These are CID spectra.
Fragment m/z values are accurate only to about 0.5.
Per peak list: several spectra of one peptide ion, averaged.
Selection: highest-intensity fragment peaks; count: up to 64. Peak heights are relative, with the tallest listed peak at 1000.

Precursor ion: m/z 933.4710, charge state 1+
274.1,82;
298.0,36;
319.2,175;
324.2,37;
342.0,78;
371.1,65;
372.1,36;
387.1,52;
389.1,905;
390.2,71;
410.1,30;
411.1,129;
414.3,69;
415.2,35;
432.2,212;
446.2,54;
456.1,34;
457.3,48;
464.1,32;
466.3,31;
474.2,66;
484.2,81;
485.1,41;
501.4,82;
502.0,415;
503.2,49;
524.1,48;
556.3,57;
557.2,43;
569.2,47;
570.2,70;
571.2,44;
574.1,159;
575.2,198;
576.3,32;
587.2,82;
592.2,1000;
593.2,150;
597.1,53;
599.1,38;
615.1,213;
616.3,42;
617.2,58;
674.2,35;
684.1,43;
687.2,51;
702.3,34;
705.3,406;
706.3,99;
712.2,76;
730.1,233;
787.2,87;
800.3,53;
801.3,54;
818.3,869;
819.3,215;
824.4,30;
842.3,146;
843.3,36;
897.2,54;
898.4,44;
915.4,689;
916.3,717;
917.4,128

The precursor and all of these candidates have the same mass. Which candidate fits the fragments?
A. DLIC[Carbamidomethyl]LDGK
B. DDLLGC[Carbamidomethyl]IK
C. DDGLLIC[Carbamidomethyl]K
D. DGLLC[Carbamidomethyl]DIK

Best fit: A
The matched b and y ions number 10 for A, 4 for B, 2 for C and 3 for D.

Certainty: very high
Fragment annotation:
319.2: y3
432.2: y4
484.2: b4-H2O
502.0: b4
574.1: y5-H2O
575.2: y5-NH3
576.3: y5-NH3 isotope
587.2: a5
592.2: y5
593.2: y5 isotope
615.1: b5
705.3: y6
706.3: y6 isotope
730.1: b6
787.2: b7
818.3: y7
819.3: y7 isotope
915.4: precursor-H2O
916.3: precursor-NH3